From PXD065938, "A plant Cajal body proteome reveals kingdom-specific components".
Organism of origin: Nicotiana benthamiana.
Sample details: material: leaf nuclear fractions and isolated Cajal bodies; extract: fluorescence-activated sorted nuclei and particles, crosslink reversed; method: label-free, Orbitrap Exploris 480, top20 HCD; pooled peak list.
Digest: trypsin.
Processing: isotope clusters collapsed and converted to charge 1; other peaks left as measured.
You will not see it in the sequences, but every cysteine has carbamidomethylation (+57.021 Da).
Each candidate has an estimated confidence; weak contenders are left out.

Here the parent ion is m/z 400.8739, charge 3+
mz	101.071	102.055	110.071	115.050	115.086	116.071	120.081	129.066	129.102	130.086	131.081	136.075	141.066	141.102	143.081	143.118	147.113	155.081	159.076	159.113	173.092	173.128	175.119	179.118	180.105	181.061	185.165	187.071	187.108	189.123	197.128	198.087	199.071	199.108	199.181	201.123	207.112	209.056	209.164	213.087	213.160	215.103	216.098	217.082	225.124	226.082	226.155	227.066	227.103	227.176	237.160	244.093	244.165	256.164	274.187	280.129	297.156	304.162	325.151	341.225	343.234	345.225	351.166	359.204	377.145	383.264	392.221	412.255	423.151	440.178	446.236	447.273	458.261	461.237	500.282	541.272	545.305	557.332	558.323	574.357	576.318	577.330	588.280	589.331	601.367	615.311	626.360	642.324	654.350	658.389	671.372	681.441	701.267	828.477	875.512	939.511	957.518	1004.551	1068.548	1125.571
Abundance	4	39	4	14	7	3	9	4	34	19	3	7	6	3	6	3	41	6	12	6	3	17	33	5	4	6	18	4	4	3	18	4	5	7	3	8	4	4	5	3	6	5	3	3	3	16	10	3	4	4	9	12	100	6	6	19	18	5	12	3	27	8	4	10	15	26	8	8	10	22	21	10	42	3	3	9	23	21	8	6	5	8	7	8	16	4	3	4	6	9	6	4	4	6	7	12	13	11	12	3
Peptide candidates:
* GGEEM(ox)IRPPAK (prob. 0.95)
Modified residues: oxidation on M5; Formula: C50H85N15O17S; Calculated mass: 1199.5969 Da; Error: +2.5 ppm; Matched intensity: 23%; Backbone bonds with an ion: 6 of 10; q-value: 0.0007; Precursor neutral mass: 1199.600 Da
Matched peaks: immonium E (102.055), b2 (115.050), y1-18 (129.102), y1-17 (130.086), y1 (147.113), y2-17 (201.123), a3 (216.098), b3-18 (226.082), b3 (244.093), y6^2+ (341.225), y4 (412.255), y6 (681.441), y7 (828.477), y8-18 (939.511), y8 (957.518), y9-18 (1068.548), y10-18 (1125.571)